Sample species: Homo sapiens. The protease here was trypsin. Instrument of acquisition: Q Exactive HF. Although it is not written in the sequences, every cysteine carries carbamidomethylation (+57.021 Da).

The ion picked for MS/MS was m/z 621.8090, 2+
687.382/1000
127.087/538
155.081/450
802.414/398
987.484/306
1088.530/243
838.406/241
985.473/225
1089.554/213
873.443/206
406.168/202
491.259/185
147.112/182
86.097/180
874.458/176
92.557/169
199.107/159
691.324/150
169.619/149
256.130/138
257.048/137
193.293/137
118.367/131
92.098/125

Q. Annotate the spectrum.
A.
y1	147.11
y4	491.26
y6	687.38
y7	802.41
y8	873.44
y9	987.48
y10	1088.53
b2	155.08
b3	256.13
a2	127.09
internal PT	199.11
imm(L/I)	86.10

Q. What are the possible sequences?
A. GPTNADPVCLAK [99%]

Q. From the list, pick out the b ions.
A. b2 and b3.

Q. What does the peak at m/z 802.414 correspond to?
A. The signal at m/z 802.414 is annotated y7: the last 7 residues (DPVCLAK), charge 1+.

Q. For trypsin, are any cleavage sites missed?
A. Missed cleavages: none.

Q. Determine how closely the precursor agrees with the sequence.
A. A theoretical m/z of 621.8110 puts the error at -3.2 ppm.